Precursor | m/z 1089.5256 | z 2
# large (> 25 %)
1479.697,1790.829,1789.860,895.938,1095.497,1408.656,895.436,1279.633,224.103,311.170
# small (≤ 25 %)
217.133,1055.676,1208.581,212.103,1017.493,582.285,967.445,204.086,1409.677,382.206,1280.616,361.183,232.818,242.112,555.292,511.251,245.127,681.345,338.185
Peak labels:
| m/z | ion |
|---|---|
| 338.19 | y2 |
| 967.45 | y7 |
| 1095.50 | y8 |
| 1208.58 | y9 |
| 1279.63 | y10 |
| 1408.66 | y11 |
| 1479.70 | y12 |
| 1789.86 | y15 |
| 895.44 | y15²⁺ |
| 1017.49 | y17²⁺ |
| 242.11 | b3 |
| 224.10 | b3-H2O |
| 681.35 | b7-H2O |
| 212.10 | int. PN |
| 217.13 | int. PF-CO |
| 245.13 | int. PF |
| 311.17 | int. PNV |
| 382.21 | int. PNVA |
| 511.25 | int. PNVAE |
| 555.29 | int. PFPNV |
| 582.29 | int. PNVAEA |
| 895.94 | y15²⁺ iso1 |
Best candidate: GSPFPNVAEAIQEELEEYR
Confidence: 99%
Other candidates: none close
PTMs: none
Formula: C96H144N24O34
Mass error: +4.1 ppm
Matched intensity: 80%
Cleavages seen: 10 of 18
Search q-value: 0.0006
Species: Nezara viridula
Measured neutral mass: 2177.037 Da
Order taken from the database: G1-S2, P5-V7, E13-E17, Y18-R19

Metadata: The sample was taken from Nezara viridula. The sample: material: salivary glands; sex and stage: mature female; extract: soluble protein extract, trypsin digest. Enzymatic digestion was performed using trypsin. Data were collected on Q Exactive Plus.